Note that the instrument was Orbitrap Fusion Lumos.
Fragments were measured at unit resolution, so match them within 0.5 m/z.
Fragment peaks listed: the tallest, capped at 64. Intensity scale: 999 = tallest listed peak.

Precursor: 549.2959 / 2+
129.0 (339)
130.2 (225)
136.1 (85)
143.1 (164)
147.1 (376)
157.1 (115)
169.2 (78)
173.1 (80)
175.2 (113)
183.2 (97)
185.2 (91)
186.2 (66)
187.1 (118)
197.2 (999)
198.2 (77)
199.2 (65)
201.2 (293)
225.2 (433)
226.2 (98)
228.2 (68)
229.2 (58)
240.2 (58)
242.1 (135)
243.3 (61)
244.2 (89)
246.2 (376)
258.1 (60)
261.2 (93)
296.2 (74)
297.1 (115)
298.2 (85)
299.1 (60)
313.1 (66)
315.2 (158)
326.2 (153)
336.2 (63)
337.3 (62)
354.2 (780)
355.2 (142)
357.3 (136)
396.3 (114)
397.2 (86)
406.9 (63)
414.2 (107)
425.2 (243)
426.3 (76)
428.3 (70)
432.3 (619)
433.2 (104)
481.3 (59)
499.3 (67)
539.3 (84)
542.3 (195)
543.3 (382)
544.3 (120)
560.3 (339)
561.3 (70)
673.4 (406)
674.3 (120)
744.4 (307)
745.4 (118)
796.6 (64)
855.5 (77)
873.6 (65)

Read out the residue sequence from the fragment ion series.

The precursor has m/z 549.2959 and charge 2+, which gives a neutral mass of 1096.577 Da.

Series: y; read from: C-terminus; start: water plus a proton (19.018):
y1 147.1: +128.1 = K/Q
y2 246.2: +99.1 = V
y(n) 432.3: +186.1 = possibly W, or A + D, or E + G, or S + V
y(n) 560.3: +128.0 = K/Q
y(n) 673.4: +113.1 = L/I
y(n) 744.4: +71.0 = A
y(n) 873.6: +129.2 = E
Final y -> MH+: 224.0 = possibly H + S

b series read N-terminus first; origin at a proton (1.007):
b2 225.2: +224.2 = possibly H + S
b3 354.2: +129.0 = E
b4 425.2: +71.0 = A

Reading, N- to C-terminus: [gap 224.2]EAL(K/Q)[gap 186.1]V(K/Q) (unresolved stretches are given as masses). Leu and Ile weigh the same, so both are written L.

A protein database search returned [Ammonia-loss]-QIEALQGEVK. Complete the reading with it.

- [Ammonia-loss]-QI: calculated 224.116, observed 224.2
- GE: calculated 186.064, observed 186.1
The whole peptide comes to 1096.576 Da, against 1096.577 measured.

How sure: 99%
Interpreted peaks:
129.0	y1-H2O
147.1	y1
197.2	a2
225.2	b2
228.2	y2-H2O
246.2	y2
326.2	a3
336.2	b3-H2O
354.2	b3
355.2	b3 M+1
357.3	y3-H2O
414.2	y4-H2O
425.2	b4
426.3	b4 M+1
432.3	y4
433.2	y4 M+1
542.3	y5-H2O
543.3	y5-NH3
544.3	y5-NH3 M+1
560.3	y5
561.3	y5 M+1
673.4	y6
674.3	y6 M+1
744.4	y7
745.4	y7 M+1
855.5	y8-H2O
873.6	y8